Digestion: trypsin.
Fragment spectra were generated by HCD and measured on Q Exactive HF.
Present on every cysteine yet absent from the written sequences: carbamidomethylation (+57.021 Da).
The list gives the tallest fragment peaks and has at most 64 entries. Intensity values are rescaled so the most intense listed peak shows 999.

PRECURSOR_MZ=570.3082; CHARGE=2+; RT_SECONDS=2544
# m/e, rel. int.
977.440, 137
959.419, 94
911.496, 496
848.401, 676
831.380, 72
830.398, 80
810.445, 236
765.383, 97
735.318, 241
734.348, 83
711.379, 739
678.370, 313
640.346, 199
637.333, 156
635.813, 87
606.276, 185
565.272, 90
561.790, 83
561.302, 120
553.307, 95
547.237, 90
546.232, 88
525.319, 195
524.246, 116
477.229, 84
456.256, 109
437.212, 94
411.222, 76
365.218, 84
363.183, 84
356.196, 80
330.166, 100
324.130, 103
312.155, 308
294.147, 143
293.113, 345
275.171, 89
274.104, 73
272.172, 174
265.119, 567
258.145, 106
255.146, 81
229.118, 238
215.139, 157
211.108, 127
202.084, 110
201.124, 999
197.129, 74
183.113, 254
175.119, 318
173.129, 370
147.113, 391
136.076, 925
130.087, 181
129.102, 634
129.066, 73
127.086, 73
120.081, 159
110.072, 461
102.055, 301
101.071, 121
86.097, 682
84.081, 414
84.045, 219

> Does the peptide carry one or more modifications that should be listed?
The answer is no.

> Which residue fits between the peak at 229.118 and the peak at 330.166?
gap=101.048; residue=threonine (T); residue mass=101.048

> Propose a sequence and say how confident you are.
EVTVADHIQK, very high, 99%

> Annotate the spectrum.
84.045 Imm-E-18
84.081 Imm-K-17
86.097 Imm-L/I
101.071 Imm-Q
102.055 a1
110.072 Imm-H
129.102 y1-18
130.087 y1-17
147.113 y1
201.124 a2
211.108 b2-18
229.118 b2
258.145 y2-17
275.171 y2
312.155 b3-18
324.130 ADH internal
330.166 b3
356.196 y6(2+)
411.222 b4-18
437.212 ADHI internal
456.256 y8(2+)
525.319 y4
561.302 parent-18(2+)
561.790 parent-17(2+)
640.346 y5
711.379 y6
734.348 b7-18
810.445 y7
911.496 y8

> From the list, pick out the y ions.
y1, y2, y4, y5, y6, y7 and y8.

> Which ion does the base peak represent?
The ion a2 accounts for m/z 201.124: the first 2 residues (EV), charge 1+, minus CO.

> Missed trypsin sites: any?
None were missed.